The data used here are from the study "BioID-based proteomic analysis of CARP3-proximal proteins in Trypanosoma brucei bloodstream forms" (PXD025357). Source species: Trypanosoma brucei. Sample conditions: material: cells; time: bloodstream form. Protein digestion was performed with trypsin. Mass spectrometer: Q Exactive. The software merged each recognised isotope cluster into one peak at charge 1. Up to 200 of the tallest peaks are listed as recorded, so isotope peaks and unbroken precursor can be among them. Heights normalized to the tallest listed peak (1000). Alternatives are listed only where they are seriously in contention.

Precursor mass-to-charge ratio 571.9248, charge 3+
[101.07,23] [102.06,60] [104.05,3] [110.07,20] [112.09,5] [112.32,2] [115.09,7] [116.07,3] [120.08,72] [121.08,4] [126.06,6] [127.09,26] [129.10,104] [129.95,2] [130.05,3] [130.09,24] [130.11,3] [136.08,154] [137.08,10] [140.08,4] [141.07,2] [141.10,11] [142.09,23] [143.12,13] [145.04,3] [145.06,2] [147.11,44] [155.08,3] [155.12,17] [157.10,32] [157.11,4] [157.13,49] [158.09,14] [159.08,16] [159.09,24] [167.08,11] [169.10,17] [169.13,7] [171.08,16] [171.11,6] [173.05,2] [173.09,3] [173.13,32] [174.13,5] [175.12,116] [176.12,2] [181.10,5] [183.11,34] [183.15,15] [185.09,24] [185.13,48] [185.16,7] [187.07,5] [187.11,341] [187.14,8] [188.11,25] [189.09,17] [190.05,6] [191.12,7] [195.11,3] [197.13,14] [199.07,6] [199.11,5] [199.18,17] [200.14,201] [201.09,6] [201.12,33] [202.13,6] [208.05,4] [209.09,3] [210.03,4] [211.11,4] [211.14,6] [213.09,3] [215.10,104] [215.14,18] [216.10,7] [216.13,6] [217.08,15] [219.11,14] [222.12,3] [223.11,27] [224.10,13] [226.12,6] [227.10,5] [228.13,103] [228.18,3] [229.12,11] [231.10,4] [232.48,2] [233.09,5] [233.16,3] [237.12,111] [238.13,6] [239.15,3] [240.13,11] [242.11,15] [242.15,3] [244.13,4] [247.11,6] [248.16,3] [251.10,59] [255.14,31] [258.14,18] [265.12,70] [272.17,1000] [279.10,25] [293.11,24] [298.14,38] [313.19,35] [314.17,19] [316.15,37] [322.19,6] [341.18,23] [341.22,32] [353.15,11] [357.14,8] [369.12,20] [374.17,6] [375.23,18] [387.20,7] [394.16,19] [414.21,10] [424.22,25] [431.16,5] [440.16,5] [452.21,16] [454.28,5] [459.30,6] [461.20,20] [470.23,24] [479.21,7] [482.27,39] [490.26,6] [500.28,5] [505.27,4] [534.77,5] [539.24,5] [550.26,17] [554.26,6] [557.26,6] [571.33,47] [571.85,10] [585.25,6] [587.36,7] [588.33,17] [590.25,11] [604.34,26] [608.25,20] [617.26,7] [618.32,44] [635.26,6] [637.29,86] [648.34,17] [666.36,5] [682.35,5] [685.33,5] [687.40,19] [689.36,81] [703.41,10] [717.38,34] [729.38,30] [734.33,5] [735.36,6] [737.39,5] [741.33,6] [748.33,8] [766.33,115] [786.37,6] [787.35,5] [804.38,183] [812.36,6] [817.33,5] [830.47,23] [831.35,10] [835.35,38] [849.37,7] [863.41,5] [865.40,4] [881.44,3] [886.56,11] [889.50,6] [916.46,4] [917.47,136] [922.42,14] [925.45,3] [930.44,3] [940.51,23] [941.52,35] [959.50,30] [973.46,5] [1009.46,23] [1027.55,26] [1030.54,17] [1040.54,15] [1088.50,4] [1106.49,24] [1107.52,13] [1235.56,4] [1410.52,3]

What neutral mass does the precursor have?
M = (m/z − 1.00728) × 3 = 1712.753 Da.

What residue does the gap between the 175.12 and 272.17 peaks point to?
Gap: 97.05 | Match: proline (P) | Residue mass: 97.05

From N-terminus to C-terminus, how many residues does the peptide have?
It has 15 residues.

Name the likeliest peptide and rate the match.
DVTYEPSGVESYDPR
Certainty: 99%

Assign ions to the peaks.
102.06 is imm. E, 112.09 is imm. R-NH3, 129.10 is int GV-CO, 136.08 is imm. Y, 137.08 is imm. Y 13C, 145.06 is int SG, 157.10 is int GV, 157.11 is y1-H2O, 158.09 is y1-NH3, 167.08 is int PS-H2O, 173.13 is int VT-CO, 174.13 is int VT-CO 13C, 175.12 is y1, 176.12 is y1 13C, 183.11 is int VT-H2O, 185.09 is int PS, 187.11 is a2, 188.11 is a2 13C, 189.09 is int ES-CO, 199.07 is int ES-H2O, 199.11 is int EP-CO, 201.12 is int VT, 202.13 is int VT 13C, 209.09 is int EP-H2O, 211.11 is int VE-H2O, 213.09 is int DP, 215.10 is b2, 216.10 is b2 13C, 217.08 is int ES, 223.11 is int SY-CO, 224.10 is int PSG-H2O, 226.12 is int SGV-H2O, 227.10 is int EP, 229.12 is int VE, 233.09 is int SY-H2O, 237.12 is int TY-CO, 238.13 is int TY-CO 13C, 242.11 is int PSG, 244.13 is int SGV, 247.11 is int TY-H2O, 251.10 is int SY, 255.14 is y2-NH3, 265.12 is int TY, 272.17 is y2, 279.10 is int YD, 293.11 is int YE, 298.14 is b3-H2O, 316.15 is b3, 341.18 is int PSGV, 387.20 is y3, 394.16 is int TYE, 461.20 is b4-H2O, 470.23 is int PSGVE, 479.21 is b4, 550.26 is y4, 557.26 is int PSGVES, 590.25 is b5-H2O, 608.25 is b5, 637.29 is y5, 741.33 is y13-H2O(2+), 748.33 is y6-H2O, 766.33 is y6, 831.35 is b8-H2O, 849.37 is b8, 865.40 is y7, 922.42 is y8, 930.44 is b9-H2O, 1009.46 is y9, 1088.50 is y10-H2O, 1106.49 is y10, 1235.56 is y11

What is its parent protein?
Acetyl-CoA carboxylase, putative (Tb08.10K10.720, Q57YR7), residues 1780 to 1794.

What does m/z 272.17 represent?
Identity of m/z 272.17: y2 - the last 2 residues (PR), charge 1+.

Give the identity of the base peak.
m/z 272.17 is identified as y2, representing the last 2 residues (PR), charge 1+.